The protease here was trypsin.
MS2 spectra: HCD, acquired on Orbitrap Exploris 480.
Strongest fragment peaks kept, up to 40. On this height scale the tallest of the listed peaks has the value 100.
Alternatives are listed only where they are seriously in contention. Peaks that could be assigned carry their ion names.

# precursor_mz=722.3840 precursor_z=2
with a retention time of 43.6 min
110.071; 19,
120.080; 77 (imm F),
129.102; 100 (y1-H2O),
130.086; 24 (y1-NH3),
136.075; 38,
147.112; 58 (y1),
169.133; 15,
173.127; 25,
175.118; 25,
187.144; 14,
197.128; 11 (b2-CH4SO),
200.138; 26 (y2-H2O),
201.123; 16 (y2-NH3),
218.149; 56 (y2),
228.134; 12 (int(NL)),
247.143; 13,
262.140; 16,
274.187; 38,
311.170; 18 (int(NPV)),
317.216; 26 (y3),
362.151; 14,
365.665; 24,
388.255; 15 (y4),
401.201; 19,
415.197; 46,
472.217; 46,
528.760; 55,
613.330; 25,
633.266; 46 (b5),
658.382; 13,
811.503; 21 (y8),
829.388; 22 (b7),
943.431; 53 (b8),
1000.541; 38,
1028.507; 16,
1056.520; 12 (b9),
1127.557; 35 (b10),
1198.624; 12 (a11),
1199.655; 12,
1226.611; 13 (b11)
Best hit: M[Oxidation]LFE[Dehydrated]NPVNLAVAK
Confidence: good
Mods: oxidation on M1 and dehydration on E4
Calculated monoisotopic mass: 1442.7592 Da
Error: -4.0 ppm
Explained intensity: 56%
Cleavages seen: 7 of 12
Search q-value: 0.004
Residues whose order the peaks leave open: M1-N5, P6-V7